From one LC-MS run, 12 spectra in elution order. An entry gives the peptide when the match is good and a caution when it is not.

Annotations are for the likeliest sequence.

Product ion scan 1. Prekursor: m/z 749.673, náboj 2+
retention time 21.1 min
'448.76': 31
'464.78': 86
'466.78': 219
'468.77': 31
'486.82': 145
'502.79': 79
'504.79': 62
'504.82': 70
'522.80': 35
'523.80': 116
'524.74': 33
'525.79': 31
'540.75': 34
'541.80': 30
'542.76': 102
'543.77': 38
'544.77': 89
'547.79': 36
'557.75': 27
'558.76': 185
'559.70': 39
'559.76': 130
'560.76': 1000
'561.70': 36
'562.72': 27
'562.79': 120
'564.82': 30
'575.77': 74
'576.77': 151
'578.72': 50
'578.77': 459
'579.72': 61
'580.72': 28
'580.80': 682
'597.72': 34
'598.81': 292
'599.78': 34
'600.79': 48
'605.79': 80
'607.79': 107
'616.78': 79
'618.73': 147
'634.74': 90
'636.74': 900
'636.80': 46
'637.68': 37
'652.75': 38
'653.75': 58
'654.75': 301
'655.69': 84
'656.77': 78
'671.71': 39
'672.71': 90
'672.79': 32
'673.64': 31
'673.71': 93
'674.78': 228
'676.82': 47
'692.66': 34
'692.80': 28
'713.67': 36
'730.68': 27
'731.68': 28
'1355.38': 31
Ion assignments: none made
Call: unassigned
Neutral mass: 1497.331 Da

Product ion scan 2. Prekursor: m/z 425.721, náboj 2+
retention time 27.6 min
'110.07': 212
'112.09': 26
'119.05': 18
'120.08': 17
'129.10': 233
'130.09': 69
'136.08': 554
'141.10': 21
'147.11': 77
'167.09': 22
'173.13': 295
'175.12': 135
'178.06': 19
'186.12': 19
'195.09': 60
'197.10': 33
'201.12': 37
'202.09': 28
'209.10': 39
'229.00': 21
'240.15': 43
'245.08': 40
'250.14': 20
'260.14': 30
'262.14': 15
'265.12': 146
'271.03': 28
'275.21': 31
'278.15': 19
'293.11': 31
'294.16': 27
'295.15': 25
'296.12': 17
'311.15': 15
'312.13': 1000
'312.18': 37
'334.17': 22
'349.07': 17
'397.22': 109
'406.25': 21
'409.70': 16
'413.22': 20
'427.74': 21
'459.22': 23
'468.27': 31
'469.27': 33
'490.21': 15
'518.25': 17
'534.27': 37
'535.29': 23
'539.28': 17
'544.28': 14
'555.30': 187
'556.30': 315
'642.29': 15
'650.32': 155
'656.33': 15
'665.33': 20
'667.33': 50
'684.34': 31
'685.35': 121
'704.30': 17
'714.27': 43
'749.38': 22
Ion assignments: none made
Call: unknown
Neutral mass: 849.427 Da

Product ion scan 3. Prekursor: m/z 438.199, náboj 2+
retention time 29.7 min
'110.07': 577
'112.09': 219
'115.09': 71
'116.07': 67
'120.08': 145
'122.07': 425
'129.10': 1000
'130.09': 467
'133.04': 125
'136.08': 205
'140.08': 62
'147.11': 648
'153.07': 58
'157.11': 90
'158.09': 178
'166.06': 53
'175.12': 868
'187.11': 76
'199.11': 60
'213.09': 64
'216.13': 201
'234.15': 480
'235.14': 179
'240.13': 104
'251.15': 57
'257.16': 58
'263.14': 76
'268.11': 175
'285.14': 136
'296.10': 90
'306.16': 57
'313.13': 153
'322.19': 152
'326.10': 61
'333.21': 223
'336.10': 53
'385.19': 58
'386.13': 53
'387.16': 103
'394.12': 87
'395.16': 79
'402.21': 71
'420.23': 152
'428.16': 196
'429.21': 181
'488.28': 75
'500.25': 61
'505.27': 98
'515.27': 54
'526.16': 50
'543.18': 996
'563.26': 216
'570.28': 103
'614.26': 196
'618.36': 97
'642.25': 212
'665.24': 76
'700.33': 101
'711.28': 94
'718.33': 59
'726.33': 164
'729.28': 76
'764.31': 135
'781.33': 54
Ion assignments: none made
Call: no confident match
Neutral mass: 874.383 Da
Some peaks fit a peptide that may have been co-isolated: RDDLAER [z=2] - y1 175.12, b3 387.16, y4 488.28, b4 500.25, b6 700.33, y6 718.33

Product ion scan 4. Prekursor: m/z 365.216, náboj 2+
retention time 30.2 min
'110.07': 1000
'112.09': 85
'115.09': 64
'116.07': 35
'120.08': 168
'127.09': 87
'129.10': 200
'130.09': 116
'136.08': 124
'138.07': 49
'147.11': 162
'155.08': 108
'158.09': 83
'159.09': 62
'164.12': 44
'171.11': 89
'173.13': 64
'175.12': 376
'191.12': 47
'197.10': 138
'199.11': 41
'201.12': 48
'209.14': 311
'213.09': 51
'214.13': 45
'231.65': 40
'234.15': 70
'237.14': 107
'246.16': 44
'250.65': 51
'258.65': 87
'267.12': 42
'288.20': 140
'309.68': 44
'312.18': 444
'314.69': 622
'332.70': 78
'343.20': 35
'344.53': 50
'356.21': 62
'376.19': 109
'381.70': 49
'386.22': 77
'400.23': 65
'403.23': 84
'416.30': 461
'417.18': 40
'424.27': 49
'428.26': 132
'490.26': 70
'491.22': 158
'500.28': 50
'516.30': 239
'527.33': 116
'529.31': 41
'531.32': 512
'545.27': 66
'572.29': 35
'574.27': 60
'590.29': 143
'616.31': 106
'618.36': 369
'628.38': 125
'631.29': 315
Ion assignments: none made
Call: no reliable match
Neutral mass: 728.417 Da

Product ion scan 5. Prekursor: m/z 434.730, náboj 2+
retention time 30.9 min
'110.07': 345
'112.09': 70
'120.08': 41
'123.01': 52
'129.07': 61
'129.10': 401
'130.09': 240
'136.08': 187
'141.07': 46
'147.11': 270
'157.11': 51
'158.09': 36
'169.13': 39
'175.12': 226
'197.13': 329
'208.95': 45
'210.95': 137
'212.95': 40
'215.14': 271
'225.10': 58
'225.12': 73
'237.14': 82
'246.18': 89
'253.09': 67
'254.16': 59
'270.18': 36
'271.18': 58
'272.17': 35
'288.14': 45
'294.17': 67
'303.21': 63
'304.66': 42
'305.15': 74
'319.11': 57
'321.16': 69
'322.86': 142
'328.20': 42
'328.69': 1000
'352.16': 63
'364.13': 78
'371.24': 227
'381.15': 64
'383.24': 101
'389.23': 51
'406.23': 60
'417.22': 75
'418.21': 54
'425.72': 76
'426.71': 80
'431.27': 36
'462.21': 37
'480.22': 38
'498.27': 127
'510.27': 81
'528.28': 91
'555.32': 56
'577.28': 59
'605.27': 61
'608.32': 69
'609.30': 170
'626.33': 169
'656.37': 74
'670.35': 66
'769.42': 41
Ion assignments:
110.07,H immonium
129.10,y1-H2O
130.09,y1-NH3
147.11,y1
215.14,a2
225.12,b2-H2O
246.18,y2
304.66,y5-H2O++
305.15,y5-NH3++
352.16,int DHV
381.15,int QDH
383.24,y3
425.72,precursor-H2O++
480.22,int QDHV
498.27,y4
605.27,b5-H2O
608.32,y5-H2O
609.30,y5-NH3
626.33,y5
Call: ELQDHVK (95%)
Molecular formula: C37H61N11O13; Calculated mass: 867.4450 Da; Taxon: Dehalobacter restrictus; Neutral mass: 867.445 Da

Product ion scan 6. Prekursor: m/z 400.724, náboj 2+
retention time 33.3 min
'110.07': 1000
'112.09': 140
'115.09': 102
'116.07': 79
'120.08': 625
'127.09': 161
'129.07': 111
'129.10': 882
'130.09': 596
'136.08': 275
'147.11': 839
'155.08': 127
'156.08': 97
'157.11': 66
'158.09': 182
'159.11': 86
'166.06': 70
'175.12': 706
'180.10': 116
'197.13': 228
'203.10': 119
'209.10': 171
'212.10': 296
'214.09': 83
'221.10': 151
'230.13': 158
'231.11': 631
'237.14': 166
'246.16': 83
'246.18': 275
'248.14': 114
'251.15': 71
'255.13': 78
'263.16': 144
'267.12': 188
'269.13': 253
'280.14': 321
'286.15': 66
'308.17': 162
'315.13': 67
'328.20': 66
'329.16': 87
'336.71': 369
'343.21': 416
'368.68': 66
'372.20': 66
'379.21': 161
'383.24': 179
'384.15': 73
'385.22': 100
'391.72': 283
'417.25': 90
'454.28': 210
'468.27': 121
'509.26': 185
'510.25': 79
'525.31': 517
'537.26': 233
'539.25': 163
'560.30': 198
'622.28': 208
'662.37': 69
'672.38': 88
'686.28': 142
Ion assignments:
110.07,H immonium
120.08,F immonium
129.10,y1-H2O
130.09,y1-NH3
147.11,y1
246.18,y2
248.14,a2
263.16,y5++
269.13,b5-H2O++
280.14,int AAH
308.17,int AHV
329.16,b3-H2O
379.21,int AAHV
383.24,y3
391.72,precursor-H2O++
454.28,y4
525.31,y5
537.26,b5-H2O
672.38,y6
Call: QFAAHVK (98%)
Molecular formula: C37H57N11O9; Calculated mass: 799.4341 Da; Taxon: Dehalobacter restrictus; Neutral mass: 799.433 Da

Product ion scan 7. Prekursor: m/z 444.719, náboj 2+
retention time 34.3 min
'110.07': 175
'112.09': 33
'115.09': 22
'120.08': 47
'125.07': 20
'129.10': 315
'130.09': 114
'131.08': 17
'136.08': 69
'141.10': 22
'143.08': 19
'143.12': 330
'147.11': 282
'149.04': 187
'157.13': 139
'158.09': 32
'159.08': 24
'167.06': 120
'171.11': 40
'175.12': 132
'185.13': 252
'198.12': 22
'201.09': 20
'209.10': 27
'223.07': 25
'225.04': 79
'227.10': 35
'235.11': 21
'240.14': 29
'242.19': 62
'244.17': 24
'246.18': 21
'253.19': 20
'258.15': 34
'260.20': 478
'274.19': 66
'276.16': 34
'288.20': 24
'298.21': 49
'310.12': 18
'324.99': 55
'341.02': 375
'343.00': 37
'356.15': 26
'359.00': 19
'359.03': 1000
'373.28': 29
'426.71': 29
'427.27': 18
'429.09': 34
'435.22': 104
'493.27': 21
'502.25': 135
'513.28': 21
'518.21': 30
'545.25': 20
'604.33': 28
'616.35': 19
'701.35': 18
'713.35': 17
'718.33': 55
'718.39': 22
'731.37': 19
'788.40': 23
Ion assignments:
129.10,y1-H2O
130.09,y1-NH3
143.12,a2
147.11,y1
171.11,b2
240.14,b3-H2O
258.15,b3
276.16,y2
502.25,y4
718.33,y6
Call: GISEPEEK (60%)
Neutral mass: 887.423 Da

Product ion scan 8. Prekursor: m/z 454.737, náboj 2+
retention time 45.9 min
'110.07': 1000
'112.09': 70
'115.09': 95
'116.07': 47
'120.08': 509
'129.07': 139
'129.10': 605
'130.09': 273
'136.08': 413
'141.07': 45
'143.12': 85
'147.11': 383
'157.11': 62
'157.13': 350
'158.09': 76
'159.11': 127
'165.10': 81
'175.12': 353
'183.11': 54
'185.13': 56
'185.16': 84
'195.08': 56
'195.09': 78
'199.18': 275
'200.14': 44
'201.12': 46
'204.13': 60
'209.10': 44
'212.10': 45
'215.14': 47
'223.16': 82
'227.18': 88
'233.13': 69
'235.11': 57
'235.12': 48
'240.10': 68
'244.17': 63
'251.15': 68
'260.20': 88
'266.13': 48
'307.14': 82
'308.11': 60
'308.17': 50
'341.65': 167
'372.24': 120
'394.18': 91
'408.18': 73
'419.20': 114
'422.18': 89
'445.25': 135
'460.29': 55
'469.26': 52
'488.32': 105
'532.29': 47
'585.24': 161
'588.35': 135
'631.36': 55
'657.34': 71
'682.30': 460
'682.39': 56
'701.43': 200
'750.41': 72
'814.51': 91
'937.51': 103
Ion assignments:
112.09,R-NH3 immonium
136.08,Y immonium
157.11,y1-H2O
158.09,y1-NH3
175.12,y1
199.18,a2
227.18,b2
341.65,y5++
422.18,y3
585.24,y4
682.30,y5
Call: ILPYC[Carbamidomethyl]SR (50%)
Neutral mass: 907.459 Da
Likely also present: RFDIVTR [z=2] - b3 419.20, y4 488.32, b4 532.29, b5 631.36, y6 750.41

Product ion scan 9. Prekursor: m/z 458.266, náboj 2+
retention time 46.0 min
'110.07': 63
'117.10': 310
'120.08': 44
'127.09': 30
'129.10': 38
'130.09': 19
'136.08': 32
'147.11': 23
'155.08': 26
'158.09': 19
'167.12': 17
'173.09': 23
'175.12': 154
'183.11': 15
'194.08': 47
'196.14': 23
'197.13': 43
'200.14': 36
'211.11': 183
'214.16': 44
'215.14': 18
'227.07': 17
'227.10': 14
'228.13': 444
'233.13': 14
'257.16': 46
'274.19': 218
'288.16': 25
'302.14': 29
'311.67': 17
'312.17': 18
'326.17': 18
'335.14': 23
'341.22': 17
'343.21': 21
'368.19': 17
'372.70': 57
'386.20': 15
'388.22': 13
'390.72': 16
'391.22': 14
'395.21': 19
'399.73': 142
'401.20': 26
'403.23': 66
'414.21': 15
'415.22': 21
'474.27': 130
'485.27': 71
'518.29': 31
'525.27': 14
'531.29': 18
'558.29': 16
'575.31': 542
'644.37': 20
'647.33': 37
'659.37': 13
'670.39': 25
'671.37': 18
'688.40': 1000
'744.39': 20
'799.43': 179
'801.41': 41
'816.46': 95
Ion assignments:
155.08,int TA-H2O
158.09,y1-NH3
173.09,int TA
175.12,y1
197.13,int IT-H2O
200.14,a2
211.11,b2-NH3
215.14,int IT
228.13,b2
257.16,y2-NH3
274.19,y2
288.16,y5++
302.14,int TAE
341.22,b3
386.20,y3-NH3
399.73,y7-H2O++
401.20,int TAEV
403.23,y3
415.22,int ITAE
474.27,y4
558.29,y5-NH3
575.31,y5
670.39,y6-H2O
671.37,y6-NH3
688.40,y6
799.43,y7-NH3
816.46,y7
Call: VQITAEVR (99%)
Molecular formula: C39H70N12O13; Calculated mass: 914.5185 Da; Taxon: Dehalobacter restrictus; Neutral mass: 914.517 Da
Likely also present: LGPEEITR [z=2] - y4 518.29, y5 647.33, y6 744.39, y7 801.41

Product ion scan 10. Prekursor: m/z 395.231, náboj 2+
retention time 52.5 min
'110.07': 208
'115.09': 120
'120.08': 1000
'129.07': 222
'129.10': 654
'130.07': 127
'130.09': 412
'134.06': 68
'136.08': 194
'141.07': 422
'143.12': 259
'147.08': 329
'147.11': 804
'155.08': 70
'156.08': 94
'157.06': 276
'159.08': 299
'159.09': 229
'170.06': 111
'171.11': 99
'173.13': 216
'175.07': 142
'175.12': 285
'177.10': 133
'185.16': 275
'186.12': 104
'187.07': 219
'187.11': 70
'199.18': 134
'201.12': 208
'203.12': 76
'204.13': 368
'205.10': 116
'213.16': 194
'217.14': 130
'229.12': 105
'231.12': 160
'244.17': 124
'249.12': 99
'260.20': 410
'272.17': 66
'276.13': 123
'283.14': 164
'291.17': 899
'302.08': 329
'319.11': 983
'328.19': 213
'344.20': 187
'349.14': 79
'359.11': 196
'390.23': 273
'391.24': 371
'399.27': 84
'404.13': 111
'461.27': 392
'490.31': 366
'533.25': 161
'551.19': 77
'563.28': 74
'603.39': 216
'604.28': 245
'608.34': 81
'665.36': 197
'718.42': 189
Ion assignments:
129.10,y1-H2O
130.09,y1-NH3
147.11,y1
159.08,a2
187.07,b2
260.20,y2
328.19,int DIV
344.20,int IVM
391.24,y3
490.31,y4
603.39,y5
718.42,y6
Call: ADIVMIK (95%)
Molecular formula: C35H64N8O10S; Calculated mass: 788.4466 Da; Taxon: Dehalobacter restrictus; Neutral mass: 788.447 Da

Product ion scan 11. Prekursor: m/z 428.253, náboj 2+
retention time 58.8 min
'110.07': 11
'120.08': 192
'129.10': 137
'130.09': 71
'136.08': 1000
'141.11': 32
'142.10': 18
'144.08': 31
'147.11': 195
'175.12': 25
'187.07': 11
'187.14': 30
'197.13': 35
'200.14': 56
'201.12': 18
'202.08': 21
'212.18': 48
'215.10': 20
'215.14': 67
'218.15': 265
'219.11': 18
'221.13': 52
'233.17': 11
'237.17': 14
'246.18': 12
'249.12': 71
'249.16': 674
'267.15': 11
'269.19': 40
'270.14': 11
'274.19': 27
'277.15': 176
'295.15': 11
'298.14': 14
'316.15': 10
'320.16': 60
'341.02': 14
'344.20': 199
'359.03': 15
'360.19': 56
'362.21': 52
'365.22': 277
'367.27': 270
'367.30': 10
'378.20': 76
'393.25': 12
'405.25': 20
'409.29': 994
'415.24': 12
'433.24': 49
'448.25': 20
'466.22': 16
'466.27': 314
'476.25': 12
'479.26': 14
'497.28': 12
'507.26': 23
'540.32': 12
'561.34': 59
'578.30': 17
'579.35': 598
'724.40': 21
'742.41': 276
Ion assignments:
120.08,F immonium
129.10,y1-H2O
130.09,y1-NH3
136.08,Y immonium
147.11,y1
187.14,int LT-CO
197.13,int LT-H2O
200.14,y2-H2O
201.12,y2-NH3
215.14,int LT
218.15,y2
219.11,int FA
221.13,int TF-CO
249.12,int TF
249.16,a2
277.15,b2
320.16,int TFA
344.20,int LTF-H2O
360.19,int YLT-H2O
362.21,int LTF
365.22,y3
378.20,int YLT
433.24,int LTFA
448.25,y4-H2O
466.27,y4
561.34,y5-H2O
579.35,y5
724.40,y6-H2O
742.41,y6
Call: LYLTFAK (98%)
Molecular formula: C43H66N8O10; Calculated mass: 854.4902 Da; Taxon: Dehalobacter restrictus; Neutral mass: 854.491 Da

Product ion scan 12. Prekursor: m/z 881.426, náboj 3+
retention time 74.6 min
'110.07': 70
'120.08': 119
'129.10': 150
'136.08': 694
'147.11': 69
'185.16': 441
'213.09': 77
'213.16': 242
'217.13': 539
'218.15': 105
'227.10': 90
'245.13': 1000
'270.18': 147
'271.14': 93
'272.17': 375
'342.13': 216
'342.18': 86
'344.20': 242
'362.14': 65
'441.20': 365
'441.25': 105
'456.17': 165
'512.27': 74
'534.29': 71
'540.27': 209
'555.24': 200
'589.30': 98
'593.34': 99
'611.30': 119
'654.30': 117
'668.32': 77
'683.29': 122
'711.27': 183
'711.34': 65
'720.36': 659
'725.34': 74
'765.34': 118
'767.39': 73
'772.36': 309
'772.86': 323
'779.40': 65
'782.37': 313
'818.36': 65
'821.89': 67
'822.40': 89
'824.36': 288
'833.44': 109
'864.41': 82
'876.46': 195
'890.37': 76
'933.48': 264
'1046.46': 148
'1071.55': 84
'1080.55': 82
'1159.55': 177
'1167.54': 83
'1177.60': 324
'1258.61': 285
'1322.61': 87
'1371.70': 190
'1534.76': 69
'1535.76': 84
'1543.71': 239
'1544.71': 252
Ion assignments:
120.08,F immonium
136.08,Y immonium
589.30,y11++
593.34,y5
779.40,y7
818.36,b7-NH3
876.46,y8
933.48,y9
1080.55,y10
1177.60,y11
1544.71,b14-H2O
Call: ENTYDLVIVDSTDPFGPGEGLFTR (90%)
Molecular formula: C118H176N28O41; Calculated mass: 2641.2548 Da; Taxon: Dehalobacter restrictus; Neutral mass: 2641.256 Da
Likely also present: VLGVTELHMYDIYVPFVPEMDTHIPFEEAK [z=4] - y1 147.11, b2 213.16, y2 218.15, b3 270.18, y6 720.36, y7 833.44, y9 1071.55, b11 1258.61, b12 1371.70, b13 1534.76, y13 1543.71

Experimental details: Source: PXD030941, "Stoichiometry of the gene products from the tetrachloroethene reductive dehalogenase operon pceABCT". The sample was sourced from Dehalobacter restrictus. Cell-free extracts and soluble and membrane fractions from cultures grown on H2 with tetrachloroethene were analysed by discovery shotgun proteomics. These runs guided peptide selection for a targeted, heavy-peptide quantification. Digestion protease: trypsin. Instrument used: Orbitrap Exploris 480. Fragmentation used: HCD.